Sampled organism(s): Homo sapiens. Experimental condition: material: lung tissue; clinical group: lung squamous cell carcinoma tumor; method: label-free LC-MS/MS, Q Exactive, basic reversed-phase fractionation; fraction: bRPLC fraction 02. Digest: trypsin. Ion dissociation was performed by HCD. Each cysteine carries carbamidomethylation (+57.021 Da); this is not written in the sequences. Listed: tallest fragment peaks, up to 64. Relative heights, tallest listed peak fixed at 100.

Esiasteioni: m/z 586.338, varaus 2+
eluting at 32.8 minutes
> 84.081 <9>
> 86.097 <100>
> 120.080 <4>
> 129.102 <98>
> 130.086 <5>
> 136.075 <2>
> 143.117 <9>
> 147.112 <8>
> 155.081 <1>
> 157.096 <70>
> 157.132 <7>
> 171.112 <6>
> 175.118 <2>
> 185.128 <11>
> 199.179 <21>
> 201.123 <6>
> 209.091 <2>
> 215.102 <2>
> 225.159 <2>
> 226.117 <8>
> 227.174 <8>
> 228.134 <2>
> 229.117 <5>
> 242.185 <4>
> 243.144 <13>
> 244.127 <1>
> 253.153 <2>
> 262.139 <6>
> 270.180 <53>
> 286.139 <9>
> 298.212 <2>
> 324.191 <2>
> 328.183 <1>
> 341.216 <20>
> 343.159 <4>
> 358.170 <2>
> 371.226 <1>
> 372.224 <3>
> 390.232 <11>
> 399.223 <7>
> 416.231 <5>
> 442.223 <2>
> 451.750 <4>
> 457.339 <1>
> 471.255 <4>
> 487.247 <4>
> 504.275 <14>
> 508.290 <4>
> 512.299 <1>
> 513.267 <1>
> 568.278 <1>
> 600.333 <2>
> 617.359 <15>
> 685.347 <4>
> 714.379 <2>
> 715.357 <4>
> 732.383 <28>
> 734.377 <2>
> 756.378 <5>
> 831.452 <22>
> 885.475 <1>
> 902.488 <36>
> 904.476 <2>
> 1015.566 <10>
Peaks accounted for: 84.081 immonium K-NH3 | 86.097 immonium L/I | 129.102 a(1) | 130.086 y(1)-NH3 | 143.117 AV-CO internal | 147.112 y(1) | 157.096 b(1) | 157.132 IA-CO internal | 171.112 AV internal | 185.128 IA internal | 201.123 DI-CO internal | 215.102 VD internal | 228.134 IN internal | 229.117 DI internal | 242.185 a(2) | 243.144 NK internal | 244.127 y(2)-H2O | 262.139 y(2) | 270.180 b(2) | 286.139 AVD internal | 328.183 VDI internal | 341.216 b(3) | 343.159 DIN internal | 358.170 NKD internal | 372.224 y(3)-H2O | 390.232 y(3) | 399.223 IAVD internal | 416.231 y(7)(2+) | 451.750 y(8)(2+) | 471.255 DINK internal | 487.247 y(4)-NH3 | 504.275 y(4) | 508.290 y(9)(2+) | 600.333 y(5)-NH3 | 617.359 y(5) | 714.379 y(6)-H2O | 715.357 y(6)-NH3 | 732.383 y(6) | 831.452 y(7) | 902.488 y(8) | 1015.566 y(9)
First choice: (carb)-IIAVDINKDK (prob. 99%)
Modifications: carbamylation on the N-terminus
Chemical formula: C51H90N14O17
Calculated mass: 1170.6608 Da
Intensity explained: 89%
Order taken from the database: none